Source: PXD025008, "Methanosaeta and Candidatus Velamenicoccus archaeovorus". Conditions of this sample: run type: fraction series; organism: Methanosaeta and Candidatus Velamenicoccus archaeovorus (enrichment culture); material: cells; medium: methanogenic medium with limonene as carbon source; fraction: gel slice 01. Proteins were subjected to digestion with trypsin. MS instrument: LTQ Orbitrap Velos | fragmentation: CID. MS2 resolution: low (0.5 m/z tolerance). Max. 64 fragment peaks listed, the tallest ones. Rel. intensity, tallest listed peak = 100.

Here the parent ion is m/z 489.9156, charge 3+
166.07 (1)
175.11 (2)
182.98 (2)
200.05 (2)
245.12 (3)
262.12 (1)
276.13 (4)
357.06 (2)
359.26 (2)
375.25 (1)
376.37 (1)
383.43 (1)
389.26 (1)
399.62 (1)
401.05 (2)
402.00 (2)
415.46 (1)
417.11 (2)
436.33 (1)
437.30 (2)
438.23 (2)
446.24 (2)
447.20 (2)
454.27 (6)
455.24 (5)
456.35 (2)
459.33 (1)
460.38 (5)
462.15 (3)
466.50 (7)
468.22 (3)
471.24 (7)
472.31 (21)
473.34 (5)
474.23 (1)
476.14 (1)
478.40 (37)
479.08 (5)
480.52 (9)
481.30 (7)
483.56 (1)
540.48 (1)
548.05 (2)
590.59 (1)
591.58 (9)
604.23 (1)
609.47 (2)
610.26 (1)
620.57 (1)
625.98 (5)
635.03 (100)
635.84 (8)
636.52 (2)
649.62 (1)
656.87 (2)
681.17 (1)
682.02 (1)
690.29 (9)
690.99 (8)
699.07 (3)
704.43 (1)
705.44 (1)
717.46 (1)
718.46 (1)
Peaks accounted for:
* 276.13 = y_2
* 591.58 = y_10++
* 635.03 = y_11++
* 699.07 = y_12++
* 200.05 = b_2
* 182.98 = b_2-NH3
* 690.29 = y_12-NH3++ or y_12-H2O++
Ranked matches:
  AQSSYVKDAEIEK | 99%
Modified residues: none | Chemical formula: C63H102N16O24 | Calculated mass: 1466.7253 Da | Share of listed intensity explained: 39% | Measured neutral mass: 1466.725 Da | Residues the ladder does not order: S4-I11, E12-K13